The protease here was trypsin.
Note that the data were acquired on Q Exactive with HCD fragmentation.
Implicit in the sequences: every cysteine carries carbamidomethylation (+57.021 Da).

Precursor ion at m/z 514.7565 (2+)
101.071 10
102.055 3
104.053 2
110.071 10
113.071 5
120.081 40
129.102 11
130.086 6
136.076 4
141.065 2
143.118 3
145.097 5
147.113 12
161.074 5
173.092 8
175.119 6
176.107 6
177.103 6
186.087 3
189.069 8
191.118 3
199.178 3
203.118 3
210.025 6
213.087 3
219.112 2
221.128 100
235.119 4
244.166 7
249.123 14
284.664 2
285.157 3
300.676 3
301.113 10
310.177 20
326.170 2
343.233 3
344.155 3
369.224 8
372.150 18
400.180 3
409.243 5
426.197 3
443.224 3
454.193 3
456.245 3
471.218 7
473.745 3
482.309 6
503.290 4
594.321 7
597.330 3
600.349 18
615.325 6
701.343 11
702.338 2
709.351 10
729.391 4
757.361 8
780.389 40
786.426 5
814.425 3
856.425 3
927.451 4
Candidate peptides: {"TFADNAVYK": 0.99}
PTMs: none
Elemental formula: C47H69N11O15
Calculated monoisotopic mass: 1027.4975 Da
Precursor error: +1.0 ppm
Share of listed intensity explained: 59%
Bonds covered: 7 of 8
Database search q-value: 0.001
Neutral mass: 1027.498 Da
Termini: one end was not made by the enzyme
Residues the ladder does not order: N5-A6
Matched peaks: a2 = 221.128; y7 = 780.389; immonium F = 120.081; y2 = 310.177; internal ADNA = 372.150; b2 = 249.123; y1 = 147.113; y1-H2O = 129.102; internal ADN = 301.113; y6 = 709.351; y5 = 594.321; y1-NH3 = 130.086; y3 = 409.243; immonium Y = 136.076; y8 = 927.451; internal NAV = 285.157; internal DNAV = 400.180; internal FA-CO = 191.118; internal NA = 186.087; internal FA = 219.112